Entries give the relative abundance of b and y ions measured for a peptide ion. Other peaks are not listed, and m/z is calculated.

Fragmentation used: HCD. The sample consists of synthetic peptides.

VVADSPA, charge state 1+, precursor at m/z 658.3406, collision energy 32
[187.108, 100] [y2+],
[199.144, 40] [b2+],
[270.181, 12] [b3+],
[274.140, 32] [y3+],
[385.208, 11] [b4+],
[389.167, 2] [y4+],
[460.204, 3] [y5+],
[472.240, 15] [b5+]

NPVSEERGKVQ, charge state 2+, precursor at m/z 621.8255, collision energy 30
[147.076, 100] [y1+],
[212.103, 20] [b2+],
[246.145, 32] [y2+],
[311.171, 37] [b3+],
[398.203, 4] [b4+],
[423.227, 5] [y7++],
[466.743, 4] [y8++],
[499.257, 15] [b9++],
[516.278, 25] [y9++],
[548.791, 31] [b10++],
[564.804, 82] [y10++],
[716.405, 12] [y6+],
[845.448, 14] [y7+],
[932.480, 87] [y8+],
[997.506, 17] [b9+],
[1031.548, 25] [y9+],
[1096.575, 15] [b10+]

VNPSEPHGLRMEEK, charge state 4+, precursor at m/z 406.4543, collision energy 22
[147.113, 2] [y1+],
[214.119, 11] [b2+],
[276.155, 3] [y2+],
[366.190, 6] [y9+++],
[431.726, 1] [y7++],
[470.566, 100] [y12+++],
[500.256, 3] [y8++],
[508.581, 4] [y13+++],
[548.782, 11] [y9++],
[613.303, 4] [y10++],
[656.819, 15] [y11++]

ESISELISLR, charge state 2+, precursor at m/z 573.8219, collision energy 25
[175.119, 21] [y1+],
[217.082, 24] [b2+],
[288.203, 15] [y2+],
[330.166, 12] [b3+],
[375.235, 59] [y3+],
[409.243, 6] [y7++],
[417.198, 2] [b4+],
[465.785, 8] [y8++],
[488.319, 49] [y4+],
[601.403, 50] [y5+],
[659.325, 2] [b6+],
[730.446, 34] [y6+],
[817.478, 100] [y7+],
[930.562, 22] [y8+],
[1017.594, 4] [y9+]

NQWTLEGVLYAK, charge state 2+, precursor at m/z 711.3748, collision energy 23
[147.113, 4] [y1+],
[218.150, 10] [y2+],
[243.109, 76] [b2+],
[381.213, 12] [y3+],
[429.188, 24] [b3+],
[494.297, 12] [y4+],
[530.236, 12] [b4+],
[590.324, 8] [y10++],
[650.387, 27] [y6+],
[654.353, 6] [y11++],
[772.362, 6] [b6+],
[779.430, 25] [y7+],
[829.384, 2] [b7+],
[892.514, 27] [y8+],
[928.452, 3] [b8+],
[993.562, 69] [y9+],
[1041.536, 5] [b9+],
[1179.641, 100] [y10+],
[1204.600, 3] [b10+]

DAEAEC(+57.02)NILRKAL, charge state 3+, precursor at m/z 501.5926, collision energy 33
[132.102, 45] [y1+],
[187.071, 89] [b2+],
[203.139, 16] [y2+],
[300.713, 3] [y5++],
[316.114, 22] [b3+],
[331.234, 10] [y3+],
[357.255, 2] [y6++],
[387.151, 2] [b4+],
[414.277, 10] [y7++],
[487.335, 24] [y4+],
[494.292, 61] [y8++],
[558.813, 44] [y9++],
[594.332, 100] [y10++],
[600.419, 36] [y5+],
[658.853, 56] [y11++],
[694.372, 2] [y12++],
[713.503, 10] [y6+],
[827.546, 18] [y7+],
[987.577, 14] [y8+],
[1116.619, 4] [y9+]

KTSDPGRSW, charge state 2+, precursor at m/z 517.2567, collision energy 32
[230.150, 3] [b2+],
[301.656, 2] [y5++],
[432.209, 13] [b4+],
[505.252, 1] [y4+],
[602.305, 100] [y5+],
[717.331, 3] [y6+],
[804.363, 18] [y7+],
[905.411, 24] [y8+]

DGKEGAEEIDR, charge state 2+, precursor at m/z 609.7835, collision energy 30
[173.056, 2] [b2+],
[175.119, 21] [y1+],
[290.146, 6] [y2+],
[301.151, 14] [b3+],
[403.230, 10] [y3+],
[430.193, 33] [b4+],
[487.215, 5] [b5+],
[523.759, 32] [y9++],
[532.273, 13] [y4+],
[552.270, 51] [y10++],
[558.252, 7] [b6+],
[661.315, 18] [y5+],
[687.294, 3] [b7+],
[732.352, 13] [y6+],
[789.374, 100] [y7+],
[816.337, 3] [b8+],
[918.416, 96] [y8+],
[929.421, 3] [b9+],
[1044.448, 6] [b10+]

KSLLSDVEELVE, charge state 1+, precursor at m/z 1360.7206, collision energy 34
[216.134, 9] [b2+],
[329.218, 19] [b3+],
[442.302, 43] [b4+],
[529.334, 25] [b5+],
[644.361, 100] [b6+],
[743.430, 50] [b7+],
[872.472, 46] [b8+],
[1001.515, 55] [b9+],
[1114.599, 51] [b10+],
[1213.667, 26] [b11+]

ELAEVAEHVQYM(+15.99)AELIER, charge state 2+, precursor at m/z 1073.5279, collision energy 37
[175.119, 82] [y1+],
[243.134, 100] [b2+],
[304.162, 23] [y2+],
[314.171, 95] [b3+],
[417.246, 21] [y3+],
[443.214, 77] [b4+],
[530.330, 65] [y4+],
[542.282, 24] [b5+],
[613.319, 23] [b6+],
[634.321, 6] [y10++],
[659.372, 17] [y5+],
[702.851, 8] [y11++],
[708.827, 3] [b12++],
[730.409, 41] [y6+],
[742.362, 18] [b7+],
[802.891, 3] [y13++],
[852.425, 11] [y14++],
[865.409, 3] [b15++],
[877.445, 9] [y7+],
[879.421, 50] [b8+],
[978.489, 27] [b9+],
[1040.508, 15] [y8+],
[1106.548, 27] [b10+],
[1168.567, 24] [y9+],
[1267.635, 17] [y10+],
[1269.611, 3] [b11+],
[1404.694, 9] [y11+],
[1533.737, 5] [y12+],
[1604.774, 8] [y13+]